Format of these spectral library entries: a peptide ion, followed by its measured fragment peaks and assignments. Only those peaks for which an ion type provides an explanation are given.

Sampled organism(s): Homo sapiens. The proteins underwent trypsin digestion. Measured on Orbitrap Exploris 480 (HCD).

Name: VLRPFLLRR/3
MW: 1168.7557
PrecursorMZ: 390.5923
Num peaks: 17
120.0807 640 F immonium
157.1085 78 y1-H2O+
158.0925 64 y1-NH3+
175.1189 771 y1+
185.1644 229 a2+
369.2617 64 b3+
384.9149 68 p-NH3+++
392.7449 97 y6-NH3++
401.2582 350 y6++
427.2761 86 y3-NH3+
470.7963 331 y7-NH3++
527.3369 999 y8-NH3++
535.8494 100 y8++
540.3580 68 y4-NH3+
585.3812 82 p++
613.3829 124 b5+
784.4877 139 y6-NH3+
Assignment confidence: 99%